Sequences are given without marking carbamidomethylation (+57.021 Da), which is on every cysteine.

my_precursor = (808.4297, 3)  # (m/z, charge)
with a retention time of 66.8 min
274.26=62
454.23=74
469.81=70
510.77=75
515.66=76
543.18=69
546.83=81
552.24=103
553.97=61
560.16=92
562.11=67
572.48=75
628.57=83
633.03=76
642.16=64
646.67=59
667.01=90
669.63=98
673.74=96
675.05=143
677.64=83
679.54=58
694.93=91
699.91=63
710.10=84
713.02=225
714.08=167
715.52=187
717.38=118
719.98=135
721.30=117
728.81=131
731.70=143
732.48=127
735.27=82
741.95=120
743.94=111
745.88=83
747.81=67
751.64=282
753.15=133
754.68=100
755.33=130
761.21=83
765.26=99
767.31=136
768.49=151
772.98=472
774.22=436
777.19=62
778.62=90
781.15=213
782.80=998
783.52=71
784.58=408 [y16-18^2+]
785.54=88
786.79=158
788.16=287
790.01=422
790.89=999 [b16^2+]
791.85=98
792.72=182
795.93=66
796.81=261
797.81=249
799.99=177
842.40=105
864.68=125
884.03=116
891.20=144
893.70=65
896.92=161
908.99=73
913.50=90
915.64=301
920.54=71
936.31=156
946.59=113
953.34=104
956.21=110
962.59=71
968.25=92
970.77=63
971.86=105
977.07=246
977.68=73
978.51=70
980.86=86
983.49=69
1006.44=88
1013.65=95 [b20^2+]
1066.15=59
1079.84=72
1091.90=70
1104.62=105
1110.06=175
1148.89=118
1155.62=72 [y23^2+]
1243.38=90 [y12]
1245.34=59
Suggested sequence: LRPGVTLTLSAAVDGQNFNAGGHK
Estimated confidence: very likely
Theoretical neutral mass: 2422.2717 Da; Intensity explained: 12%; Backbone bonds with an ion: 4 of 23; Stretches of unproven order: R2-A12, V13-Q16, N17-A20, G21-K24

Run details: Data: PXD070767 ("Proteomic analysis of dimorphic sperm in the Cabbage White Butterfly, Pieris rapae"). Species sampled: Pieris rapae rapae. The study characterizes the sperm proteome of the Cabbage White butterfly, comparing fertilizing eupyrene sperm with anucleate apyrene sperm. Sperm morphs were separated by panning from wild-caught adult males, pooled three males per biological replicate (six per morph), and analyzed label-free with technical replicates. Sample conditions: health: wild-caught adult male. Digestion protease: trypsin. The instrument in this experiment was Orbitrap Fusion Lumos; ions were fragmented by CID. Fragments were measured at unit resolution, so match them within 0.5 m/z.